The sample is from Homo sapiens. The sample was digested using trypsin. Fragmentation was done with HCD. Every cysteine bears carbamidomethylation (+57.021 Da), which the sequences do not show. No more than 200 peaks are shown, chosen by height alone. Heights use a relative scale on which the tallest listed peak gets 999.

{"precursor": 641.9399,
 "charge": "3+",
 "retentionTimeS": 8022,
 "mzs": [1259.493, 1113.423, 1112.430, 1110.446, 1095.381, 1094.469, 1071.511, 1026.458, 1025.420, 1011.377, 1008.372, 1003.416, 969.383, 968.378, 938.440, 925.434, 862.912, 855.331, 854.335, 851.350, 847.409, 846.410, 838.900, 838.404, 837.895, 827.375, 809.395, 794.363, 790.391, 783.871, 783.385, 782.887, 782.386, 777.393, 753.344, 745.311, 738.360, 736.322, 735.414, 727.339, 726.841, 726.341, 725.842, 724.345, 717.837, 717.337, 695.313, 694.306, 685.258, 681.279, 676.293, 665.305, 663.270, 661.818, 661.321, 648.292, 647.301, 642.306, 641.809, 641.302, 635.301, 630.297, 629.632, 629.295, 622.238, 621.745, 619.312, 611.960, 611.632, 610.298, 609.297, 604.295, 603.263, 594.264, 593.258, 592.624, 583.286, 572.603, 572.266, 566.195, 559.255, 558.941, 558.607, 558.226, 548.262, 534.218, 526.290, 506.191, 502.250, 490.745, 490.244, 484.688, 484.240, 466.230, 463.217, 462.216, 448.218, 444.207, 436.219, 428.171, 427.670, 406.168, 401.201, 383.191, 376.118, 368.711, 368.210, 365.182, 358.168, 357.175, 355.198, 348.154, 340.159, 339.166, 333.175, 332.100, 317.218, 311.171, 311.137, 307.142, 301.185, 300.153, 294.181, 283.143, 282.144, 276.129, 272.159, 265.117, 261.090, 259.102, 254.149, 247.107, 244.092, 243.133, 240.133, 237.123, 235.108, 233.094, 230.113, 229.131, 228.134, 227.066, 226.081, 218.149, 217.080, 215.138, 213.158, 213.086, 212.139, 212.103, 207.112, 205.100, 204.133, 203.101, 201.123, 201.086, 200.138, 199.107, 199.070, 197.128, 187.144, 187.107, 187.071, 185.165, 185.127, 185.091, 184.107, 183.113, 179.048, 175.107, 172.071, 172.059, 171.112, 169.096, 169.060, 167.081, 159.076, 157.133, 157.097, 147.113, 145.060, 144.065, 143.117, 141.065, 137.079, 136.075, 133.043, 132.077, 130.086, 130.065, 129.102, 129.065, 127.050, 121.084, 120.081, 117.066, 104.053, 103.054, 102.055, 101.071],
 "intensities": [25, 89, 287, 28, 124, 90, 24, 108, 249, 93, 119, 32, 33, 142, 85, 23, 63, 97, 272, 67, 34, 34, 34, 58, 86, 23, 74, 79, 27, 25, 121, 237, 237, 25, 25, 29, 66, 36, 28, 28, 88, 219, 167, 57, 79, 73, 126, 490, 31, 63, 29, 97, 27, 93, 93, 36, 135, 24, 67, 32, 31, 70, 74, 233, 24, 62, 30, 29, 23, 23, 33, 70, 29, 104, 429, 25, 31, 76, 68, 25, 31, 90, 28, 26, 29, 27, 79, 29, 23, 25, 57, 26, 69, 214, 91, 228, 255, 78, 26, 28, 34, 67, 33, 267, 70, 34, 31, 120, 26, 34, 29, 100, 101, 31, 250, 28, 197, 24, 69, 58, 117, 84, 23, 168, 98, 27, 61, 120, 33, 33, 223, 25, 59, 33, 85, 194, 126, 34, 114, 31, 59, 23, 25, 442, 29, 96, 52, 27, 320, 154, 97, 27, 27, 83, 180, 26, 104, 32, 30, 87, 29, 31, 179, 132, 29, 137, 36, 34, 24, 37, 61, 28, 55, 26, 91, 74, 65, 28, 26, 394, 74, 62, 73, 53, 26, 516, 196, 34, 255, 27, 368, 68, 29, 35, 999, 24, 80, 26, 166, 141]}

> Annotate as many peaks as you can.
{"102.055": "a1+", "104.053": "M immonium", "117.066": "int. SG-CO", "120.081": "F immonium", "121.084": "F immonium isotope", "127.050": "int. SG-H2O", "129.102": "y1-H2O+", "130.086": "y1-NH3+", "133.043": "C(cam) immonium", "136.075": "Y immonium", "137.079": "Y immonium isotope", "143.117": "int. GI-CO", "145.060": "int. SG", "147.113": "y1+", "159.076": "a2+", "169.060": "b2-H2O+", "171.112": "int. GI", "172.071": "int. GN", "175.107": "int. TT-CO", "185.091": "int. TT-H2O", "187.071": "b2+", "187.144": "int. IT-CO", "197.128": "int. IT-H2O", "200.138": "y2-H2O+", "201.123": "y2-NH3+", "203.101": "int. TT", "205.100": "int. TM-CO", "207.112": "int. FS-CO", "215.138": "int. IT", "218.149": "y2+", "233.094": "int. TM", "235.108": "int. FS", "237.123": "int. TY-CO", "247.107": "int. TY-H2O", "259.102": "int. SGN", "261.090": "int. ME", "265.117": "int. TY", "272.159": "a3+", "282.144": "b3-H2O+", "283.143": "int. YF-CO", "300.153": "b3+", "311.137": "int. YF", "332.100": "int. GNC", "333.175": "y3+", "376.118": "int. MED", "383.191": "b4-H2O+", "401.201": "b4+", "406.168": "int. FSGN", "427.670": "y7++", "428.171": "y7++ isotope", "444.207": "y4-H2O+", "462.216": "y4+", "463.217": "y4+ isotope", "484.240": "b5-H2O+", "484.688": "y8++", "502.250": "b5+", "593.258": "y5+", "594.264": "y5+ isotope", "621.745": "y11-NH3++", "647.301": "b6-H2O+", "665.305": "b6+", "676.293": "y6-H2O+", "694.306": "y6+", "695.313": "y6+ isotope", "794.363": "b7-H2O+", "854.335": "y7+", "855.331": "y7+ isotope", "968.378": "y8+", "969.383": "y8+ isotope", "1008.372": "y9-NH3+", "1112.430": "y10+", "1259.493": "y11+"}

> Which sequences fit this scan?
{"EGITTYFSGNCTMEDAK": "secure"}